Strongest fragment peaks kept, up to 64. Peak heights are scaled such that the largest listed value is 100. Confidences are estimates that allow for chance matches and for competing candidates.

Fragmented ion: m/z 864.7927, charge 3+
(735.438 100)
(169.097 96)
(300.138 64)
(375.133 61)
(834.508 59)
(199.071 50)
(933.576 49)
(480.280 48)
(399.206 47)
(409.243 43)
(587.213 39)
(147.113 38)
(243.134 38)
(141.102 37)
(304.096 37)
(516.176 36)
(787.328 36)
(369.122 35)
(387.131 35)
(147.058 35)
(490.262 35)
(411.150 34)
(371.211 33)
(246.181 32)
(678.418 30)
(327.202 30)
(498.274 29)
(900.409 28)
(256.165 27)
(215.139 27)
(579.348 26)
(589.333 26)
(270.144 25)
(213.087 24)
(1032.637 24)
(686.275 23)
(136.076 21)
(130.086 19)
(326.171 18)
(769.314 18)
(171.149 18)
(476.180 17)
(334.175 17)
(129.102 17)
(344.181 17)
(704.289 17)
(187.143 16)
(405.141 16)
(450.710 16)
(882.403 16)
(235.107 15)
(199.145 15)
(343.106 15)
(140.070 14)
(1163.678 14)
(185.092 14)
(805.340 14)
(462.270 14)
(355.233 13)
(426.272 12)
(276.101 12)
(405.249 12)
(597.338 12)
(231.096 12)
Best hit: ETC(pam)EAVTIIETPAMVVVGVVAYVK
Assignment confidence: probable, 90%
Molecular formula: C116H194N26O36S2
Calculated monoisotopic mass: 2591.3590 Da
Precursor mass error: -1.1 ppm
Matched intensity: 80%
Bonds covered: 15 of 23
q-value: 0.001
Order not shown by the fragments: E1-T2, E4-V6, I8-A13
Fragment annotation: 129.102 (y1-H2O) | 130.086 (y1-NH3) | 136.076 (imm Y) | 141.102 (int PA-CO) | 147.113 (y1) | 169.097 (int PA) | 171.149 (int VV-CO) | 187.143 (int TI-CO) | 199.145 (int VV) | 213.087 (b2-H2O) | 215.139 (int TI) | 231.096 (b2) | 235.107 (int AY) | 243.134 (int IE) | 246.181 (y2) | 256.165 (int VVG) | 270.144 (int TPA) | 276.101 (int TC(pam)) | 300.138 (int PAM) | 304.096 (int C(pam)E) | 326.171 (int IET-H2O) | 327.202 (int GVVA) | 334.175 (int VAY) | 344.181 (int IET) | 355.233 (int VVVG) | 375.133 (int C(pam)EA) | 387.131 (b3-H2O) | 399.206 (int PAMV) | 405.141 (b3) | 409.243 (y3) | 462.270 (y4-H2O) | 476.180 (int TC(pam)EA) | 480.280 (y4) | 498.274 (int PAMVV) | 516.176 (b4-H2O) | 579.348 (y5) | 587.213 (b5-H2O) | 597.338 (int PAMVVV) | 678.418 (y6) | 686.275 (b6-H2O) | 704.289 (b6) | 735.438 (y7) | 787.328 (b7-H2O) | 805.340 (b7) | 834.508 (y8) | 900.409 (b8-H2O) | 933.576 (y9) | 1032.637 (y10) | 1163.678 (y11)

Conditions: The sample was obtained from Arabidopsis thaliana. For digestion, trypsin was used. These are HCD spectra.